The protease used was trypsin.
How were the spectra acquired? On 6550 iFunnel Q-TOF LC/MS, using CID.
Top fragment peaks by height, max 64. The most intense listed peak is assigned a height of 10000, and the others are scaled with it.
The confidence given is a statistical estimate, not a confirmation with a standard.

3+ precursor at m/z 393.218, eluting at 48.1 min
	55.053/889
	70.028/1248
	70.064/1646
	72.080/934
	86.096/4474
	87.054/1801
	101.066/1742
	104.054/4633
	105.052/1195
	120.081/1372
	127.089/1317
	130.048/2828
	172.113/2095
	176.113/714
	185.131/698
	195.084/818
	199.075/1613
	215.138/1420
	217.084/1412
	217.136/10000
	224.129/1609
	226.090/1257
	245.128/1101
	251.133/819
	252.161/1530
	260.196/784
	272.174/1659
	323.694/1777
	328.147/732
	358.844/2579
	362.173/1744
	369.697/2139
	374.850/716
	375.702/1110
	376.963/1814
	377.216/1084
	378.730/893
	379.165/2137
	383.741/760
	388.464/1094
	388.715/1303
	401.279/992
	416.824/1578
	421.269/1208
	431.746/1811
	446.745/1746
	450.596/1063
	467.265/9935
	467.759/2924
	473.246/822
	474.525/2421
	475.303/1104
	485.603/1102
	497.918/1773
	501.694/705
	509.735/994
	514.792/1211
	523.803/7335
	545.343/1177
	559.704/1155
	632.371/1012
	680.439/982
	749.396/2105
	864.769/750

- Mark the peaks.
  imm. L/I 86.096, imm. M 104.054, a2 217.136, b2 245.128, y5++ 323.694, y7++ 431.746, y8++ 467.265, y9-H2O++ 514.792, y9++ 523.803, y4 545.343, y6 749.396

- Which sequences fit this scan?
  MIAICTELRK (prob. 95%)

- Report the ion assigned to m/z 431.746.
  m/z 431.746 is y7++: the last 7 residues (ICTELRK), charge 2+.